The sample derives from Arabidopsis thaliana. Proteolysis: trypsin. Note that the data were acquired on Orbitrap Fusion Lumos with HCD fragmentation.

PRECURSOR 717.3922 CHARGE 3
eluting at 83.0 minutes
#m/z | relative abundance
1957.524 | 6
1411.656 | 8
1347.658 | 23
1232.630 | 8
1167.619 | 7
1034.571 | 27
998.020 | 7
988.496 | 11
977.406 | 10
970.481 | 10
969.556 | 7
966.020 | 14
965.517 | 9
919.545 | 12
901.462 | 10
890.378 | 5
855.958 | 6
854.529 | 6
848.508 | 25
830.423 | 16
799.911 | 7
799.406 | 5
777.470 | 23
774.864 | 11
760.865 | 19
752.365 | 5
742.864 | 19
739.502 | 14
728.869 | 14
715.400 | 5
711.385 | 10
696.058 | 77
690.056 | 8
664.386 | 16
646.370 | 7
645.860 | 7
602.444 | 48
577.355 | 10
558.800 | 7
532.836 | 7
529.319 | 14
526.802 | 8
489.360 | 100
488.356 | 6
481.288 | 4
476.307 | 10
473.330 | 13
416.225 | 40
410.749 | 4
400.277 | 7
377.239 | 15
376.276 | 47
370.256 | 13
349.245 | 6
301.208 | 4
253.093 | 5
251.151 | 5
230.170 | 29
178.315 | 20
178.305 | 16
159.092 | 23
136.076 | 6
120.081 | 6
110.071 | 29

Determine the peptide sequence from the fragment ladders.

The precursor sits at m/z 717.3922 with charge 3+, so the neutral mass is 2149.155 Da.

Here is the y series, read from the C-terminus and starting from water plus a proton (19.018):
y1 376.276: +357.258 = K(+229.16)
y2 489.360: +113.084 = L/I
y3 602.444: +113.084 = L/I
y4 739.502: +137.058 = H
y5 854.529: +115.027 = D
y6 969.556: +115.027 = D
From the end of the y ladder to the whole peptide (MH+): 1180.61 = a gap, not read here

From the N-terminus, the b series, with one proton (1.007) as its origin:
b1 377.239: +376.232 = F with the terminal +229.16
b2 476.307: +99.068 = V
b3 577.355: +101.048 = T
b4 664.386: +87.031 = S
b5 777.470: +113.084 = L/I
b6 848.508: +71.038 = A
b7 919.545: +71.037 = A
b8 1034.571: +115.026 = D
b ion 1411.656: +377.085 = a gap, not read here

Joining the ladders at b 1034.571 and y 969.556: 147.04 = M(+15.99)

The sequence assigned to this spectrum is [TMT6plex]-FVTSLAADM[Oxidation]DDHILK[TMT6plex], and its computed mass is 2149.149 Da. The masses do not tell L from I, so that choice is not read from the ladders.

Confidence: 99%
Peak annotations:
110.071: H immonium
120.081: F immonium
230.170: tag ion
251.151: int(HI)
253.093: int(DH)
349.245: a(1)
370.256: y(4)(2+)
376.276: y(1)
377.239: b(1)
476.307: b(2)
489.360: y(2)
526.802: y(7)-64(2+)
558.800: y(7)(2+)
577.355: b(3)
602.444: y(3)
646.370: b(4)-18
664.386: b(4)
696.058: precursor-64(3+)
711.385: precursor-18(3+)
739.502: y(4)
774.864: b(12)(2+)
777.470: b(5)
848.508: b(6)
854.529: y(5)
919.545: b(7)
969.556: y(6)
1034.571: b(8)
1167.619: y(8)-64
1232.630: b(10)-64
1347.658: b(11)-64
1411.656: b(11)